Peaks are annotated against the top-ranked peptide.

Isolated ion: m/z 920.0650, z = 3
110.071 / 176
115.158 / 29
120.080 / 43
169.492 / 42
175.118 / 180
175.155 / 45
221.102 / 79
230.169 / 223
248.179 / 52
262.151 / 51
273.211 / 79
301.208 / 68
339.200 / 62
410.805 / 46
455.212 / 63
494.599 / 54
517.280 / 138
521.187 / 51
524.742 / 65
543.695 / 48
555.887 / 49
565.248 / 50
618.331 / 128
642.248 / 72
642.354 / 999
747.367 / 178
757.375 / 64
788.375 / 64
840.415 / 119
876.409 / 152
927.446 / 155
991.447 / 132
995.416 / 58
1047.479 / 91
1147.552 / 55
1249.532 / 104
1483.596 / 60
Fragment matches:
y1 +R	175.118
y5	642.354
y6 +D	757.375
y8 +SM(ox)	991.447
b1 +(tmt)-A	301.208
b3 +SE	517.280
b4 +T	618.331
b5 +E	747.367
b6 +E	876.409
b8 +NG	1047.479
b10 +SD	1249.532
y7-CH4SO	840.415
y8-CH4SO	927.446
a1	273.211
internal PQL	339.200
imm H	110.071
imm F	120.080
tag ion	230.169
Likeliest peptide: (tmt)-ASETEENGSDSFM(ox)HSM(ox)DPQLER (0.99)
Modifications: a TMT 6/10/11-plex tag on the N-terminus, oxidation on M13 and oxidation on M16; Chemical formula: C108[13C]4H173N30[15N]O46S2; Intensity explained: 75%; Bonds covered: 11 of 21; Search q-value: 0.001; Observed mass: 2757.173 Da; Stretches of unproven order: S2-E3, N7-G8, S9-D10, S11-H14, S15-M16, P18-E21

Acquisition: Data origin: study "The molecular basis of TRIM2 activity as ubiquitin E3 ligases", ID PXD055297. Species listed for the study: Homo sapiens and Mus musculus. Proteins were digested with trypsin. Tandem mass spectra were obtained by HCD.